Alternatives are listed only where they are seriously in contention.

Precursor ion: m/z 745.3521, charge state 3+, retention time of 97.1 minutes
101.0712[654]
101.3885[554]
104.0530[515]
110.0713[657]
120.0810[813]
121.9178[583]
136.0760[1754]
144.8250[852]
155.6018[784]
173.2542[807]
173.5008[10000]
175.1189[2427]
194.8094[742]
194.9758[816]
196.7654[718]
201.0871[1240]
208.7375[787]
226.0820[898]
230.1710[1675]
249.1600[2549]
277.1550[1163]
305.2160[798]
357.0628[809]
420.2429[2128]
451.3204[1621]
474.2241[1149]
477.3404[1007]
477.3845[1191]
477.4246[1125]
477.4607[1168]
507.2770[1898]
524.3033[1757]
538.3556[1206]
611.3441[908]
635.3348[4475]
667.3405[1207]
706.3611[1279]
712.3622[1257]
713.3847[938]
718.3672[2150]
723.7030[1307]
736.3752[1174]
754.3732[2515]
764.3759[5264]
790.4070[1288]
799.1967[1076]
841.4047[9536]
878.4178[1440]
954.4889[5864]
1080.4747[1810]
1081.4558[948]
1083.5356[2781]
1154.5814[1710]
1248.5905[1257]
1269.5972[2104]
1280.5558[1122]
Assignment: (tmtpro)-DSQENSDAELSSSEYIR [confident]
Modified residues: a TMTpro tag on the N-terminus
Calculated monoisotopic mass: 2233.0307 Da
Mass error: +1.7 ppm
Precursor neutral mass: 2233.034 Da
Stretches of unproven order: S13-I16
Identified fragments: y1 at 175.1189; y5 at 667.3405; y6 at 754.3732; y7 at 841.4047; y8 at 954.4889; y9 at 1083.5356; y11 at 1269.5972; b1 at 420.2429; b2 at 507.2770; b3 at 635.3348; b4 at 764.3759; b5 at 878.4178; b7 at 1080.4747; b9 at 1280.5558; a4 at 736.3752; int AE at 201.0871; int YI-CO at 249.1600; int YI at 277.1550; immonium Q at 101.0712; immonium Y at 136.0760; cleaved tag at 305.2160

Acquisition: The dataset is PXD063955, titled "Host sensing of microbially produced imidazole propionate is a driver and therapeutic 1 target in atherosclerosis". The sample was prepared from Mus musculus. The protein sample was treated with trypsin for digestion. The spectra come from Orbitrap Fusion, and fragmentation was by HCD.